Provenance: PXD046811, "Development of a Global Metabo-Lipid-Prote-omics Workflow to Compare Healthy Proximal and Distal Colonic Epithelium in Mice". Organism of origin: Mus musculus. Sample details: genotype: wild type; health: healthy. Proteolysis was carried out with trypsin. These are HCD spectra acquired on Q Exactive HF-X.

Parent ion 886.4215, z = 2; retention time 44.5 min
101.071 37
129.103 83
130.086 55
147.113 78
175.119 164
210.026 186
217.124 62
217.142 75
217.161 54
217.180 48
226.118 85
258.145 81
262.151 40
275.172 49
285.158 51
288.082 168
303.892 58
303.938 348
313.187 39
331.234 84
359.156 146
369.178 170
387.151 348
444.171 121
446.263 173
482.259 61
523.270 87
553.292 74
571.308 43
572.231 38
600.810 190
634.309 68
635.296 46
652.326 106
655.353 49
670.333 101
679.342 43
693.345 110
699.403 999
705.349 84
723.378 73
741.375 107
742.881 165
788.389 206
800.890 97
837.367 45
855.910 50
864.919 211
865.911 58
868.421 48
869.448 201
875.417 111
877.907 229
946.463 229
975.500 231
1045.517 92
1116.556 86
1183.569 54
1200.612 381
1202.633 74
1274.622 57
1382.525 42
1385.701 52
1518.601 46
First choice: (+43.01)-EDVGQPQPGRENFQK [highly likely, 90%]
Modifications: carbamylation on the N-terminus | Theoretical neutral mass: 1770.8285 Da | Error: -0.0 ppm | Bonds covered: 7 of 14 | From protein: Transgelin-2 (Tagln2, Q9WVA4) | Protein's organism: Mus musculus | Residues the ladder does not order: E1-D2, P6-Q7, P8-F13
Assigned peaks: 1200.612 -> y10, 387.151 -> b3, 975.500 -> y8, 877.907 -> prec-NH3 2+, 600.810 -> y10 2+, 288.082 -> b2, 742.881 -> y13 2+, 359.156 -> a3, 444.171 -> b4, 693.345 -> y12 2+, 129.103 -> y1-H2O, 258.145 -> y2-NH3, 147.113 -> y1, 130.086 -> y1-NH3, 1385.701 -> y12, 285.158 -> internal-VGQ, 275.172 -> y2, 572.231 -> b5, 101.071 -> Q immonium